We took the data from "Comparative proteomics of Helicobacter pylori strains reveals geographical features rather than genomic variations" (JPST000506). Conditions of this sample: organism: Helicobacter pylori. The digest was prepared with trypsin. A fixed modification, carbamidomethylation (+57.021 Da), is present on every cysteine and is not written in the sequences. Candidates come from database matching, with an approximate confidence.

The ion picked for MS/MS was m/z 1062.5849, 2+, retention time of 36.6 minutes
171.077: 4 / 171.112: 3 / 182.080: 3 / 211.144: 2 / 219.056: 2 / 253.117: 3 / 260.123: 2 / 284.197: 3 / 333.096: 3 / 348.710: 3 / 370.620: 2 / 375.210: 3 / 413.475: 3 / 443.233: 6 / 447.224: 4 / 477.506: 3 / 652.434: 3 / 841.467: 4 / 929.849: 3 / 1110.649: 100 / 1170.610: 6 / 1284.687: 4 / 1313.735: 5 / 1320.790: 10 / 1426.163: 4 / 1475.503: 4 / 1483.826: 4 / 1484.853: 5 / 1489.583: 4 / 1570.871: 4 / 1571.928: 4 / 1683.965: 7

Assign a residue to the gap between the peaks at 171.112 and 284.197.
Observed difference: 113.085. Matching residue: leucine or isoleucine (L/I). Residue mass: 113.084.

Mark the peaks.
{"y1 +Y": 182.080, "y2 +A": 253.117, "y10": 1170.610, "b2 +GI": 171.112, "b3 +I": 284.197, "b8": 841.467, "b10 +LR": 1110.649, "b12 +PI": 1320.790, "b14 +YS": 1570.871, "b15 +L": 1683.965, "internal-PI": 211.144, "internal-TSA": 260.123}

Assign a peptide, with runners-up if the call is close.
GIIESLDLLRPIYSLTSAY (very strong, 99%)

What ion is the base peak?
m/z 1110.649, ion b10, the first 10 residues (GIIESLDLLR), charge 1+.

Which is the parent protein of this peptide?
S-adenosylmethionine synthase (metK, P56460, Helicobacter pylori), residues 340 to 358.

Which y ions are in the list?
y1, y2 and y10.

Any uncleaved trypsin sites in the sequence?
None were missed.